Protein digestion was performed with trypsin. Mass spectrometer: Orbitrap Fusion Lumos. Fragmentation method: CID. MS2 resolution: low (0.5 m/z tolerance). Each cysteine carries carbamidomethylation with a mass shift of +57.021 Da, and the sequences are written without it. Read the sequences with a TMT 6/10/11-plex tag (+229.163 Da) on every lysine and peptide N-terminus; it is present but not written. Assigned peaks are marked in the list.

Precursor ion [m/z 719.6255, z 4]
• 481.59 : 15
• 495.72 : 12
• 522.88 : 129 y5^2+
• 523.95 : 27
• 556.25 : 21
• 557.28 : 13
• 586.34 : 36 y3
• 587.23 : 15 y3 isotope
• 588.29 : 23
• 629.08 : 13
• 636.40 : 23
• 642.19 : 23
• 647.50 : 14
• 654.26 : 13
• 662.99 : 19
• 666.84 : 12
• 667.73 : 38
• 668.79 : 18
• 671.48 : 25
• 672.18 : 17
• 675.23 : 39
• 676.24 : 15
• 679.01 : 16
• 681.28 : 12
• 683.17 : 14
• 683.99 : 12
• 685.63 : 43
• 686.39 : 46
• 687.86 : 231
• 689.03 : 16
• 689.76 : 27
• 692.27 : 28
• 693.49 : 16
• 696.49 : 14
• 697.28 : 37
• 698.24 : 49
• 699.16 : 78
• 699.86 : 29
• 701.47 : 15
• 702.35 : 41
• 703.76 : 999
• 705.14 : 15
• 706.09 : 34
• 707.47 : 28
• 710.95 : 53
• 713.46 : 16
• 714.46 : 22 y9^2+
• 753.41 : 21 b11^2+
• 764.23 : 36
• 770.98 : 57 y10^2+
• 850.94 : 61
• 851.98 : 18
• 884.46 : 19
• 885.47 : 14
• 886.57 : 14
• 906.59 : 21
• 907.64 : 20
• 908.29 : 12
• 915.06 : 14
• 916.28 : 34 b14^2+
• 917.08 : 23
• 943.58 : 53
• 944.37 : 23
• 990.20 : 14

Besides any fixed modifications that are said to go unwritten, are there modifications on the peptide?
Yes, specifically oxidation on M2 and oxidation on M5.

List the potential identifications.
AM[+15.9949]EEM[+15.9949]HGQCLGPNDTKPIK (very strong)

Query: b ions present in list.
b11 and b14.

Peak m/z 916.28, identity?
m/z: 916.28 | Ion: b14^2+ | Description: the first 14 residues (AMEEMHGQCLGPND), charge 2+

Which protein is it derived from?
RNA-binding protein 45 (RBM45, Q8IUH3), residues 82 to 100.

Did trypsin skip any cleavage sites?
None.